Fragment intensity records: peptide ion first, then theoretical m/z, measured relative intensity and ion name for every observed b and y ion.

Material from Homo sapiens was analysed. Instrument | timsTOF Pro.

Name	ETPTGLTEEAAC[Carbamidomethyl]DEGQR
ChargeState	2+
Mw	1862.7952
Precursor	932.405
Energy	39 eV
MZ	height (%)	Ion
360.199	80.0	y3
429.198	28.0	b4
486.219	74.0	b5
489.242	74.0	y4
599.304	97.0	b6
604.269	51.0	y5
700.351	66.0	b7
764.299	68.0	y6
829.394	47.0	b8
835.336	64.0	y7
906.373	96.0	y8
958.436	43.0	b9
1029.474	57.0	b10
1035.416	61.0	y9
1100.511	11.0	b11
1164.459	63.0	y10
1265.506	100.0	y11
1375.568	12.0	b13
1378.590	58.0	y12
1633.712	39.0	y15

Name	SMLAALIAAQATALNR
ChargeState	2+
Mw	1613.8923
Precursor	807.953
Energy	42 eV
MZ	height (%)	Ion
219.080	20.8	b2
289.162	32.1	y2
332.164	65.1	b3
402.246	15.6	y3
403.201	36.3	b4
473.283	25.0	y4
474.238	46.7	b5
574.331	34.4	y5
587.322	100.0	b6
645.368	29.7	y6
700.406	26.4	b7
771.443	19.3	b8
773.426	51.4	y7
844.464	75.0	y8
915.501	73.1	y9
970.539	11.8	b10
1028.585	51.4	y10
1041.576	22.2	b11
1141.669	13.2	y11
1212.706	25.0	y12

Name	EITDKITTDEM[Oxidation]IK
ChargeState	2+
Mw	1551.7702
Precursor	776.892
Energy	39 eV
MZ	height (%)	Ion
344.182	67.6	b3
407.232	31.4	y3
459.209	41.2	b4
536.275	64.7	y4
587.304	100.0	b5
651.302	65.7	y5
700.388	78.4	b6
752.349	49.0	y6
853.397	24.5	y7
902.483	65.7	b8
966.481	10.8	y8
1094.576	9.8	y9
1209.603	11.8	y10